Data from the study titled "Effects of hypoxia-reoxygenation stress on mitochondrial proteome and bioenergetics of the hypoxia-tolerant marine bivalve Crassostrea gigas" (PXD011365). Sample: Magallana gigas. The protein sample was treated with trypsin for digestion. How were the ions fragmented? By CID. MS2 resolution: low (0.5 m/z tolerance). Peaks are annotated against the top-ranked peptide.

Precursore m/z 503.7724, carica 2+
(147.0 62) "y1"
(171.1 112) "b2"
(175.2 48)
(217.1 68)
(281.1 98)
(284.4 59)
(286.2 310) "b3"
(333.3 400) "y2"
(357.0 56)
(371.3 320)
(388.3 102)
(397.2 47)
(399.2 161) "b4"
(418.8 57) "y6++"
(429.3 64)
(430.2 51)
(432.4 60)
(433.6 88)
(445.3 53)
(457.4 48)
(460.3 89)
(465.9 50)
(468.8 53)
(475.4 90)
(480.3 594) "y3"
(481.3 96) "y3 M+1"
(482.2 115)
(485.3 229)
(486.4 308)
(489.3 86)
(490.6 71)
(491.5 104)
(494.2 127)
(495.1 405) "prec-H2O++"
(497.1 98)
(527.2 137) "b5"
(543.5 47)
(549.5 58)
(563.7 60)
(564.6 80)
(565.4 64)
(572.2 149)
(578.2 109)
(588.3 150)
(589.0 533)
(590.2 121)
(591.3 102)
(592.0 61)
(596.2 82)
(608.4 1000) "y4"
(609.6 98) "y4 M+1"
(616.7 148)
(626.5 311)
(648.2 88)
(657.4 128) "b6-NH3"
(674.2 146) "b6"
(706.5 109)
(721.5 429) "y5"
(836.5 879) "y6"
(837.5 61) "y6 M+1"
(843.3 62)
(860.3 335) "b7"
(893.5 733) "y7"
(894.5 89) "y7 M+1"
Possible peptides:
1. LGDIQFWK	near certain
Modified residues: none; Chemical formula: C49H71N11O12; Share of listed intensity explained: 56%; Neutral mass: 1005.530 Da; Residues whose order the peaks leave open: none